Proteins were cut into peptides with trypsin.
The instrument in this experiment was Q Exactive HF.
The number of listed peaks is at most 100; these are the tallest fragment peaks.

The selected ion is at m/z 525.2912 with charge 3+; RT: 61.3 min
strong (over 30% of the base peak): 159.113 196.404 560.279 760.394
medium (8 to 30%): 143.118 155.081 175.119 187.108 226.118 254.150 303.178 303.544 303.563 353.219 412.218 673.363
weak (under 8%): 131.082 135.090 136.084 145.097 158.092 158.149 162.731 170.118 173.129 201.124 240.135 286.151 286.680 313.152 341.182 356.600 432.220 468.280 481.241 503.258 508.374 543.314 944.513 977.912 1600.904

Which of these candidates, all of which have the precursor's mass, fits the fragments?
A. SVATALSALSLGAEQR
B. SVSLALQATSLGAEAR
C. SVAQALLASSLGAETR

A, which is SVATALSALSLGAEQR.

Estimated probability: 99%
Ion assignments:
mz,ion
158.092,y1-NH3+
159.113,a2+
173.129,int LS-CO
175.119,y1+
187.108,b2+
201.124,int LS
240.135,b3-H2O+
286.151,y2-NH3+
303.178,y2+
341.182,b4-H2O+
412.218,b5-H2O+
432.220,y3+
503.258,y4+
543.314,b6+
560.279,y5+
673.363,y6+
760.394,y7+
944.513,y9+